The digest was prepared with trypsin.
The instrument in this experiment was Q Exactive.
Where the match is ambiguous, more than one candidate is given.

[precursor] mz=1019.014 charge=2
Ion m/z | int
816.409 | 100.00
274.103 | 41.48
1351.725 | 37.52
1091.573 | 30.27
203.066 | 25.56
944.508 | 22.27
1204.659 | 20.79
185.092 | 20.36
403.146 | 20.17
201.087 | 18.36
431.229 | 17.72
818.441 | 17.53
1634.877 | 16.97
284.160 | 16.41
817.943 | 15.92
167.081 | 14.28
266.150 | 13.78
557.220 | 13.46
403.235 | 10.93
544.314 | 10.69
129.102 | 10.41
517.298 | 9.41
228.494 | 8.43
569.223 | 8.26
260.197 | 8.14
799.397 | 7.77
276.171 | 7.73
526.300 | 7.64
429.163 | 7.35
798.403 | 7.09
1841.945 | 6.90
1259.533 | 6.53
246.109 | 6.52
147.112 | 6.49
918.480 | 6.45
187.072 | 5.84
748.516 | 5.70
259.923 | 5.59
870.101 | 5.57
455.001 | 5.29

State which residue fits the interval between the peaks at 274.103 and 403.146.
Gap 129.043: glutamate (E), residue mass 129.043.

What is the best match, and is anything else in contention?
{"SDAEPSVFLFKPSDEQLK": "confident"}

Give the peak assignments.
m/z 147.11: y1 +K
m/z 260.20: y2 +L
m/z 517.30: y4 +EQ
m/z 816.41: y7 +PSD
m/z 944.51: y8 +K
m/z 1091.57: y9 +F
m/z 1204.66: y10 +L
m/z 1351.73: y11 +F
m/z 1634.88: y14 +PSV
m/z 817.94: y14^2+
m/z 203.07: b2 +SD
m/z 274.10: b3 +A
m/z 403.15: b4 +E
m/z 129.10: y1-H2O
m/z 798.40: y7-H2O
m/z 569.22: b6-H2O
m/z 246.11: a3
m/z 167.08: internal PS-H2O
m/z 185.09: internal PS
m/z 187.07: internal DA
m/z 201.09: internal AE
m/z 266.15: internal PSV-H2O
m/z 276.17: internal FK
m/z 284.16: internal PSV
m/z 429.16: internal PSDE
m/z 431.23: internal PSVF
m/z 544.31: internal PSVFL
m/z 557.22: internal PSDEQ
m/z 818.44: y14^2+ iso1

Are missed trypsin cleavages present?
No site was missed.

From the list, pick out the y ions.
y1, y2, y4, y7, y8, y9, y10, y11 and y14.

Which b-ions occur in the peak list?
b2, b3 and b4.

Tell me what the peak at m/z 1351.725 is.
The annotation at m/z 1351.725 is y11, which stands for the last 11 residues (FLFKPSDEQLK), charge 1+.